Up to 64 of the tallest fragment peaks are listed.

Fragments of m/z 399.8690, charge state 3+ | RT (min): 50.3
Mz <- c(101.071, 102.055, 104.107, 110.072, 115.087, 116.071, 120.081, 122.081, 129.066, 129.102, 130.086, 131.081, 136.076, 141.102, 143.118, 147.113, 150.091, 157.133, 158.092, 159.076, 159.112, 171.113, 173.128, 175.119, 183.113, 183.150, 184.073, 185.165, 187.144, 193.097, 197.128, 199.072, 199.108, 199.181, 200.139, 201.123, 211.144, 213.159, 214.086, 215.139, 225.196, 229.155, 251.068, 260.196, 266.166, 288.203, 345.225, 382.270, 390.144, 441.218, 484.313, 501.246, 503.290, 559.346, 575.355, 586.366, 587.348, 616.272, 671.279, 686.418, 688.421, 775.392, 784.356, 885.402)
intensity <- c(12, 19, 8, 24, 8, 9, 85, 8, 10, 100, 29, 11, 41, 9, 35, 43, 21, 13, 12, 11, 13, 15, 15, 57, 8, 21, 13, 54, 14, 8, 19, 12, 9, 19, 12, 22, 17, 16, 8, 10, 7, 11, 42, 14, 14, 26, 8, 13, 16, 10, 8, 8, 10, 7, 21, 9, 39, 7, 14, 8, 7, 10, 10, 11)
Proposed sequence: KFM[+15.9949]EDDKIR (confidence 0.99)
Elemental formula: C51H84N14O17S
Theoretical neutral mass: 1196.5860 Da
Precursor mass error: -0.7 ppm
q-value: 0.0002
Assignments:
imm. F: 120.081
y1: 175.119
y2: 288.203
imm. E: 102.055
y4^2: 266.166
y1-NH3: 158.092
y3-NH3^2: 200.139
y6: 775.392

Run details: Taxon: Chlorella vulgaris. Sample details: material: whole cells; treatment: spark discharge; extract: pellet; time: directly processed. Digestion protease: trypsin. MS/MS on Q Exactive, fragmentation by HCD.